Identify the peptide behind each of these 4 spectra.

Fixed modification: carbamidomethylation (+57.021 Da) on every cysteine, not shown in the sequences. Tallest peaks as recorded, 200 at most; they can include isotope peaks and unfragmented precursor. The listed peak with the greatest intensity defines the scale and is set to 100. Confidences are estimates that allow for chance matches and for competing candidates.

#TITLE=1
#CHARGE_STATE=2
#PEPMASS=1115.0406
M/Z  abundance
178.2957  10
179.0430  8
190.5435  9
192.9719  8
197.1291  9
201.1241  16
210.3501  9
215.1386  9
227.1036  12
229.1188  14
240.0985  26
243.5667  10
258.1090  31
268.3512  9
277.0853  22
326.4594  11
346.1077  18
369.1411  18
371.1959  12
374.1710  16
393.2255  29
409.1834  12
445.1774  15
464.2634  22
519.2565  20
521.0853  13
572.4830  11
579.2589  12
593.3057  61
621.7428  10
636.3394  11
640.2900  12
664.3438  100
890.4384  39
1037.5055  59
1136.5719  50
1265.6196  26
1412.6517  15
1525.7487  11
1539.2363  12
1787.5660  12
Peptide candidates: {"AAIHAEAPEFVEM[Oxidation]SVEQEIL": "90%"}
Monoisotopic mass: 2228.0671 Da
Precursor mass error: -0.2 ppm
Bonds covered: 9 of 19
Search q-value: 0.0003
Observed mass: 2228.067 Da
Stretches of unproven order: A1-H4, P8-E9, S14-L20
Ion assignments:
393.2255  b4
464.2634  b5
593.3057  b6
664.3438  b7
890.4384  b9
1037.5055  b10
519.2565  b10^2
1136.5719  b11
1265.6196  b12
1412.6517  b13
201.1241  int(VE-CO)
227.1036  int(PE)
229.1188  int(VE)
240.0985  int(EQ-H2O)
258.1090  int(EQ)
277.0853  int(EM[Oxidation])
371.1959  int(QEI)
374.1710  int(PEF)
409.1834  int(HAEA)

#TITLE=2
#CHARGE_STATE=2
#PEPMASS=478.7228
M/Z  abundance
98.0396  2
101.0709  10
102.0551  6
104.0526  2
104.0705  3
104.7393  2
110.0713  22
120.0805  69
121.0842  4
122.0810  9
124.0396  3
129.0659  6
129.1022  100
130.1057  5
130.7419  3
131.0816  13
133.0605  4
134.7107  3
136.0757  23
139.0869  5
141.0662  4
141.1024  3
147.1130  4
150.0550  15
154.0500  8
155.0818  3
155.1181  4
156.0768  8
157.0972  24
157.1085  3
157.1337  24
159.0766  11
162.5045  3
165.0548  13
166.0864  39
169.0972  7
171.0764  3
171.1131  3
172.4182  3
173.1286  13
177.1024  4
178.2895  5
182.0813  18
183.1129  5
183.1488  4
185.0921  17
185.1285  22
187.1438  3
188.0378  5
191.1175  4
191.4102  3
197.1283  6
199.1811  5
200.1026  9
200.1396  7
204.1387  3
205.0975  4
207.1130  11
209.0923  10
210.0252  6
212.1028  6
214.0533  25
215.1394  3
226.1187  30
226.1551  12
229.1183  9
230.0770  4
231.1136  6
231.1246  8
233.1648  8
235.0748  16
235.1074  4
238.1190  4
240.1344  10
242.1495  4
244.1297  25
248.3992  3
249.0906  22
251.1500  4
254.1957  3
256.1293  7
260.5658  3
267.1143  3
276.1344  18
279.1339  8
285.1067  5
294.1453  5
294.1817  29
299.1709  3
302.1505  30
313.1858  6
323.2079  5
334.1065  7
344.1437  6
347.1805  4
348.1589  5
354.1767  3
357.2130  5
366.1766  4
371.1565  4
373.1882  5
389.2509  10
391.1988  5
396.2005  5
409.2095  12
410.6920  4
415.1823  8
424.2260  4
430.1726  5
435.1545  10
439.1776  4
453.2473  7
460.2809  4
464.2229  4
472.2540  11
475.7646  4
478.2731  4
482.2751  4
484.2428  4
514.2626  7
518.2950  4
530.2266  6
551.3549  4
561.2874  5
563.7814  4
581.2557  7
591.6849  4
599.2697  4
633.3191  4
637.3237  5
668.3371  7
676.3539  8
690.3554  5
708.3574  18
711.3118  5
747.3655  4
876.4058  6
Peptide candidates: {"TM[Oxidation]ADLDKF": "99%"}
Monoisotopic mass: 955.4321 Da
Precursor mass error: -1.1 ppm
Bonds covered: 6 of 7
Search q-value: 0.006
Observed mass: 955.431 Da
Stretches of unproven order: T1-M2
Ion assignments:
166.0864  y1
294.1817  y2
409.2095  y3
637.3237  y5
708.3574  y6
249.0906  b2
435.1545  b4
391.1988  y3-H2O
185.0921  b2-CH4SO
256.1293  b3-CH4SO
371.1565  b4-CH4SO
484.2428  b5-CH4SO
530.2266  b5-H2O
599.2697  b6-CH4SO
104.0526  imm M
120.0805  imm F
121.0842  imm F M+1

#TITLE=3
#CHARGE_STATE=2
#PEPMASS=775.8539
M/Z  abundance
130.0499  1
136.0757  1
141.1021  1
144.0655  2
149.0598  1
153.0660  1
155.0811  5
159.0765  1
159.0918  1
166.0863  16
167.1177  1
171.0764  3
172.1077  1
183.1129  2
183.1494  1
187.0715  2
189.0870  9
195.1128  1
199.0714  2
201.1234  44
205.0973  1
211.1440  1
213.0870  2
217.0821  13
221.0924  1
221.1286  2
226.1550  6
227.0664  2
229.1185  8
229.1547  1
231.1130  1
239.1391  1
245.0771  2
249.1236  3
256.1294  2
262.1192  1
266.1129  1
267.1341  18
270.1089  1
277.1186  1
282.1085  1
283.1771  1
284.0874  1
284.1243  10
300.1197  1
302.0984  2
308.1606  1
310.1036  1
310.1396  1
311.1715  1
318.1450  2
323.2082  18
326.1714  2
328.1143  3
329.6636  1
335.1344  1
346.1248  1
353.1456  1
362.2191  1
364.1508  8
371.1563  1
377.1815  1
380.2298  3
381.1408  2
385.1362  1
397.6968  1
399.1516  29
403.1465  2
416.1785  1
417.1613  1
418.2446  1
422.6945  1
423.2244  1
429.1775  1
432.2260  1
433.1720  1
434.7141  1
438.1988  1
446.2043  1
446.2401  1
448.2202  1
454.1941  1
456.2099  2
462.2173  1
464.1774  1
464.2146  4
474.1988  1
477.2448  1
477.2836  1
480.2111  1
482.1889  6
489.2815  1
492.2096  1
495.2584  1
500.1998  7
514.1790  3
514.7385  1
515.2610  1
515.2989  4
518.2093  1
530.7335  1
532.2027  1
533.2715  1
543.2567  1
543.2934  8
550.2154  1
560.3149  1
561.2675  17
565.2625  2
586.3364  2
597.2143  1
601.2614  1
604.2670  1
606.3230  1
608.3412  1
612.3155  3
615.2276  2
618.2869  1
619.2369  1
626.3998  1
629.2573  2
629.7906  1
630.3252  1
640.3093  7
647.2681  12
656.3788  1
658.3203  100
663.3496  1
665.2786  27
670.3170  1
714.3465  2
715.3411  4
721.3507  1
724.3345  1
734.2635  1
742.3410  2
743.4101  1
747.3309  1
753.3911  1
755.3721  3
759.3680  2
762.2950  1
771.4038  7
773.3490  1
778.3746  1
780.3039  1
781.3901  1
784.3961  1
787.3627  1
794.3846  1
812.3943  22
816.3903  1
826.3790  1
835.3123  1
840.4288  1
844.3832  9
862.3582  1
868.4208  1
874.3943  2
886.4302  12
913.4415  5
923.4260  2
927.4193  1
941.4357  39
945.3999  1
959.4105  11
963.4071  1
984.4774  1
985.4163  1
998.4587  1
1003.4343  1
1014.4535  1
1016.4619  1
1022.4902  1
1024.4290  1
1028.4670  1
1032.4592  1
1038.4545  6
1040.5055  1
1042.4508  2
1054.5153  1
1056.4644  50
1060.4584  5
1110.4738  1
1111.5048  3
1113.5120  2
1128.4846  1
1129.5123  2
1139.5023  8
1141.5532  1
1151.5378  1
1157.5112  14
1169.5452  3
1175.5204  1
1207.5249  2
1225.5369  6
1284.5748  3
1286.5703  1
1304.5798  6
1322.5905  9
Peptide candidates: {"DLPPKGYDPGEDTF": "99%"}
Monoisotopic mass: 1549.6937 Da
Precursor mass error: -0.3 ppm
Bonds covered: 10 of 13
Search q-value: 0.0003
Observed mass: 1549.693 Da
Stretches of unproven order: D1-L2, K5-G6, P9-G10
Ion assignments:
166.0863  y1
267.1341  y2
665.2786  y6
780.3039  y7
1128.4846  y10
1225.5369  y11
1322.5905  y12
229.1185  b2
326.1714  b3
423.2244  b4
608.3412  b6
771.4038  b7
886.4302  b8
1040.5055  b10
1169.5452  b11
1284.5748  b12
249.1236  y2-H2O
364.1508  y3-H2O
550.2154  y5-H2O
647.2681  y6-H2O
762.2950  y7-H2O
1110.4738  y10-H2O
1207.5249  y11-H2O
604.2670  y11-H2O^2
1304.5798  y12-H2O
308.1606  b3-H2O
753.3911  b7-H2O
868.4208  b8-H2O
434.7141  b8-H2O^2
1022.4902  b10-H2O
1151.5378  b11-H2O
201.1234  a2
743.4101  a7
1141.5532  a11
266.1129  int(PGE-H2O)
270.1089  int(DPG)
283.1771  int(PKG)
284.0874  int(GED-H2O)
284.1243  int(PGE)
302.0984  int(GED)
323.2082  int(PPK)
328.1143  int(EDT-H2O)
346.1248  int(EDT)
380.2298  int(PPKG)
399.1516  int(DPGE)
403.1465  int(GEDT)
433.1720  int(GYDP)
446.2401  int(PKGY)
464.2146  int(KGYD)
500.1998  int(PGEDT)
543.2934  int(PPKGY)
561.2675  int(PKGYD)
658.3203  int(PPKGYD)
136.0757  imm Y

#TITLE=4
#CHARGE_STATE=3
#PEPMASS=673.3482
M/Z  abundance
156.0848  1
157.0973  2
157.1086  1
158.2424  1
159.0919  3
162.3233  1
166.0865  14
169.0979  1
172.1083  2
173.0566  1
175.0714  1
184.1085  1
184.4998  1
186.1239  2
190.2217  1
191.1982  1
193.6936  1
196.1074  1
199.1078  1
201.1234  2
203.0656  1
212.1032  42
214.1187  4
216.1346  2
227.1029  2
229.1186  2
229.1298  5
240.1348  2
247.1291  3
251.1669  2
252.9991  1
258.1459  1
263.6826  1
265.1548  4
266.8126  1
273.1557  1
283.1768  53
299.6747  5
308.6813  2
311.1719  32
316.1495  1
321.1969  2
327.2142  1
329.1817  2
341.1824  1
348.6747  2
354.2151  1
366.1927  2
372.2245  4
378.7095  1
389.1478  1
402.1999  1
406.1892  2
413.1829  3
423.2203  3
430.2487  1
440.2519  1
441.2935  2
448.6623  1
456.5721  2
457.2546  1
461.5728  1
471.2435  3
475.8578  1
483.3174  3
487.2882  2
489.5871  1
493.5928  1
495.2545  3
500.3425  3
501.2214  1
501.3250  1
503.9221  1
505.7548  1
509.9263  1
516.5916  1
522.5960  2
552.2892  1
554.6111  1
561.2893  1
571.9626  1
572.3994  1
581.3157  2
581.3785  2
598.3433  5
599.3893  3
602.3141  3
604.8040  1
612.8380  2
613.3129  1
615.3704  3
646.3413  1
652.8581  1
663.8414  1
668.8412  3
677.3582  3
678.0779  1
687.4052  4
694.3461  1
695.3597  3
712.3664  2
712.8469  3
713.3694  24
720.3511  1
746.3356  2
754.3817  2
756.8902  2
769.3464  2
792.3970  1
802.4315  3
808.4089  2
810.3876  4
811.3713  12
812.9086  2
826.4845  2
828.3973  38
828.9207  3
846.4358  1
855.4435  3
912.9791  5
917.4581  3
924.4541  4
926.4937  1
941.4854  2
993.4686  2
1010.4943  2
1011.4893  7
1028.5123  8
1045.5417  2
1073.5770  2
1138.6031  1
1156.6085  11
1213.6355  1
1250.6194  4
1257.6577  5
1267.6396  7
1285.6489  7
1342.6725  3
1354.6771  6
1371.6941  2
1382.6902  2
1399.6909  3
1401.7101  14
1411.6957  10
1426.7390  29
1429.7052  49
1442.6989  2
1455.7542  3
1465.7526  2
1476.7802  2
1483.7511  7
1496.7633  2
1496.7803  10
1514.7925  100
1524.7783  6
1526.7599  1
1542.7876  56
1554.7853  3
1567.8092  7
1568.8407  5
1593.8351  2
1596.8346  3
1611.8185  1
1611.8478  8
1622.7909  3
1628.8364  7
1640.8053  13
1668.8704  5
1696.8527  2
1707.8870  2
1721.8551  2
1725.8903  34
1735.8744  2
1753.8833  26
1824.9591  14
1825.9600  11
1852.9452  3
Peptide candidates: {"RGLRDDDLSKESGIPGGVF": "99%"}
Monoisotopic mass: 2017.0229 Da
Precursor mass error: -0.0 ppm
Bonds covered: 14 of 18
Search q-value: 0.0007
Observed mass: 2017.023 Da
Stretches of unproven order: R1-L3, S12-G13, P15-G16
Ion assignments:
166.0865  y1
265.1548  y2
327.2142  b3
483.3174  b4
598.3433  b5
299.6747  b5^2
713.3694  b6
828.3973  b7
941.4854  b8
471.2435  b8^2
1028.5123  b9
1156.6085  b10
1285.6489  b11
1429.7052  b13
1542.7876  b14
1696.8527  b16
1753.8833  b17
1852.9452  b18
581.3157  b5-NH3
695.3597  b6-H2O
348.6747  b6-NH3^2
810.3876  b7-H2O
811.3713  b7-NH3
406.1892  b7-NH3^2
924.4541  b8-NH3
1010.4943  b9-H2O
1011.4893  b9-NH3
505.7548  b9-H2O^2
1138.6031  b10-H2O
1267.6396  b11-H2O
1354.6771  b12-H2O
1411.6957  b13-H2O
1524.7783  b14-H2O
1735.8744  b17-H2O
1257.6577  a11
1401.7101  a13
1514.7925  a14
1668.8704  a16
1725.8903  a17
1824.9591  a18
212.1032  int(PGG)
214.1187  int(GGV)
240.1348  int(SGI-H2O)
258.1459  int(SGI)
311.1719  int(PGGV)
316.1495  int(DLS)
402.1999  int(KESG)
1825.9600  a18 M+1

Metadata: Sample source (organism): Caenorhabditis elegans. The digest was prepared with chymotrypsin.